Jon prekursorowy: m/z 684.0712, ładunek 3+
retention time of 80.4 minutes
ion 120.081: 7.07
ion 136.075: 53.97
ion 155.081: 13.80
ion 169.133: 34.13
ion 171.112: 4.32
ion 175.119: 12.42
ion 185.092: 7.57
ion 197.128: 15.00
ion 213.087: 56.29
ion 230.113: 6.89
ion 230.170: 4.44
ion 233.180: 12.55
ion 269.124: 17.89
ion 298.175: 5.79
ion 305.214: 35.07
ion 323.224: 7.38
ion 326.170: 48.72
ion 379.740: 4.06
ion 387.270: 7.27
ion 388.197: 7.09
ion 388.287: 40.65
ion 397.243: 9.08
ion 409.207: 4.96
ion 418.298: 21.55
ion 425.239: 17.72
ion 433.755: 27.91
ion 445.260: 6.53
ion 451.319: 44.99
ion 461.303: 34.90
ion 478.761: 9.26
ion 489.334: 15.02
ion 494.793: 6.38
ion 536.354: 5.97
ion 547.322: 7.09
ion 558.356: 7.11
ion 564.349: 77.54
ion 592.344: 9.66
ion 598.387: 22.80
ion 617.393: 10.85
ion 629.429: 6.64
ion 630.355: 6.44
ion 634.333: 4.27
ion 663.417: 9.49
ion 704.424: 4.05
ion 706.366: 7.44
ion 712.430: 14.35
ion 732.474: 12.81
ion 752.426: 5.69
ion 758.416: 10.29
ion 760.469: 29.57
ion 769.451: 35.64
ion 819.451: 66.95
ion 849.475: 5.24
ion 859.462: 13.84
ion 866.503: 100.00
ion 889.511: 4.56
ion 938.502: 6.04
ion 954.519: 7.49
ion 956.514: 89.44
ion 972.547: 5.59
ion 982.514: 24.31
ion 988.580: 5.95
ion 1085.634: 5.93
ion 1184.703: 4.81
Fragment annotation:
120.08: Imm-F
269.12: internal-PGN
305.21: whole tag
326.17: internal-PDL
409.21: internal-PVPD
425.24: y5-NH3^2+
433.76: y5^2+
451.32: y1
536.35: a2
547.32: b2-NH3
564.35: b2
598.39: y2
629.43: internal-K[+304.2071]PV
712.43: y3
732.47: a4
752.43: y4-NH3
760.47: b4
769.45: y4
849.48: y5-NH3
866.50: y5
972.55: b6
1085.63: b7
1184.70: b8
Best hit: MK[+304.2071]PVPDLVPGNFK[+304.2071] (confidence 0.99)
Modified residues: a TMTpro tag on K2 and a TMTpro tag on K13 | Backbone bonds with an ion: 9 of 12 | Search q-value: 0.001 | From protein: Fibrinogen alpha chain (FGA, P02671) | Precursor neutral mass: 2049.192 Da

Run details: The sample analysed here came from Homo sapiens. Digestion protease: trypsin. Instrument = Orbitrap Exploris 480; fragmentation = HCD.